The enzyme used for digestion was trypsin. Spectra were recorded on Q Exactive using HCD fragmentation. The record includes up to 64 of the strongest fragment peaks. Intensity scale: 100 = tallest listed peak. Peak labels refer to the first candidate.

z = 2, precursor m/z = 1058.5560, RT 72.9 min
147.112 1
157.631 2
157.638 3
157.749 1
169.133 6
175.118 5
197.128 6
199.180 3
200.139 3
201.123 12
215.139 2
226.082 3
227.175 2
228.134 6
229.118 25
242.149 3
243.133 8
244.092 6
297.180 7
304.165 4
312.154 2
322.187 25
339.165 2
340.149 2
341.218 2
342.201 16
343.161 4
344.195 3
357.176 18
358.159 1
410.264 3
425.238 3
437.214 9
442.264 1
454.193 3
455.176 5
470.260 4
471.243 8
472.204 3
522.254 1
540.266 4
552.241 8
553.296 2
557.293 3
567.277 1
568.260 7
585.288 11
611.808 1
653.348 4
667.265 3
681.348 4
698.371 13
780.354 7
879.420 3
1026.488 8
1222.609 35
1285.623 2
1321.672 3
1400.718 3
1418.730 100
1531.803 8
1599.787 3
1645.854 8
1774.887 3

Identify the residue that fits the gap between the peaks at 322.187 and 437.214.
Observed 115.027, residue mass 115.027, matched to aspartate (D).

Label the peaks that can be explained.
  175.12 y1 +R
  322.19 y2 +F
  437.21 y3 +D
  552.24 y4 +D
  667.27 y5 +D
  780.35 y6 +L
  879.42 y7 +V
  1026.49 y8 +F
  1222.61 y10 +PV
  611.81 y10^2
  1321.67 y11 +V
  1418.73 y12 +P
  1531.80 y13 +L
  1645.85 y14 +N
  1774.89 y15 +E
  229.12 b2 +DL
  342.20 b3 +L
  471.24 b4 +E
  585.29 b5 +N
  698.37 b6 +L
  1400.72 y12-H2O
  567.28 b5-H2O
  568.26 b5-NH3
  681.35 b6-NH3
  201.12 a2
  557.29 a5
  169.13 int PV-CO
  197.13 int PV
  199.18 int LL-CO
  200.14 int NL-CO
  215.14 int LE-CO
  226.08 int EN-H2O
  227.18 int LL
  228.13 int NL
  243.13 int LE
  244.09 int EN
  339.17 int LEN-H2O
  344.20 int PVF
  357.18 int LEN
  470.26 int LLEN

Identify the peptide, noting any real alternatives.
DLLENLPVPVFVLDDDFR, almost certain, 99%